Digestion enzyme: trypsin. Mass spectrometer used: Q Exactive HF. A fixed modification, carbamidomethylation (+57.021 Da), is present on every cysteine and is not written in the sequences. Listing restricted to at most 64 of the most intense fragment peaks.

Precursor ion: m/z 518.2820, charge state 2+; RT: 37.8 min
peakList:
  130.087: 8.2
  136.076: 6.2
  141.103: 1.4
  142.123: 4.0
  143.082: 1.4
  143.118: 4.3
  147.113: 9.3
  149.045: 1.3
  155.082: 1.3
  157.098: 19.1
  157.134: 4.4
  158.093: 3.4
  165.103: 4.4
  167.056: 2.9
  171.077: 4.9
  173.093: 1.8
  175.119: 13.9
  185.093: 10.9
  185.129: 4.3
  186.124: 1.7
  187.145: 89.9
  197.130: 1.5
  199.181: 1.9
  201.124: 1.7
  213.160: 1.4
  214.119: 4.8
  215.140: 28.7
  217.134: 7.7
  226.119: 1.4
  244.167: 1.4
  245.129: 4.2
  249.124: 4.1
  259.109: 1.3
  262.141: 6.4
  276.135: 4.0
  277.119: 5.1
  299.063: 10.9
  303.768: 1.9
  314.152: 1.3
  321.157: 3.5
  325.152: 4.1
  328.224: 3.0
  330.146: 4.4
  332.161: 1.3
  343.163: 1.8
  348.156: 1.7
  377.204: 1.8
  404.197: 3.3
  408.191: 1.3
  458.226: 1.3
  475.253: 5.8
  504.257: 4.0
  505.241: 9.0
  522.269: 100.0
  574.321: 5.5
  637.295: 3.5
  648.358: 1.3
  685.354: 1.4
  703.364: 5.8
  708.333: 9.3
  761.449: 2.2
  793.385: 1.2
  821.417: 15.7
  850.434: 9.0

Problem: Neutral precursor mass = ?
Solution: By the relation M = (m/z − 1.00728) × 2, M is 1034.549 Da.

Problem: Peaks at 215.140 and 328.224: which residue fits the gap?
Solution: They sit 113.084 apart, and that matches leucine or isoleucine (L/I) (residue mass 113.084).

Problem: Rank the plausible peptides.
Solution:
#1 TLLADPSYR - 90%

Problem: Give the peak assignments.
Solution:
* 522.269 = y4
* 187.145 = a2
* 215.140 = b2
* 821.417 = y7
* 175.119 = y1
* 708.333 = y6
* 505.241 = y4-NH3
* 136.076 = immonium Y
* 157.134 = LA-CO internal
* 330.146 = PSY-H2O internal
* 185.129 = LA internal
* 504.257 = y4-H2O
* 637.295 = y5
* 321.157 = y2-NH3
* 158.093 = y1-NH3
* 328.224 = b3
* 348.156 = PSY internal
* 197.130 = b2-H2O
* 408.191 = y3-NH3
Apparently also in the isolation window: SPFEVNVDK, charge 2, m/z 517.76; its peaks: y1 147.113, b2 185.093, y2 262.141, b3 332.161, y4 475.253, y5 574.321, y6 703.364, y7 850.434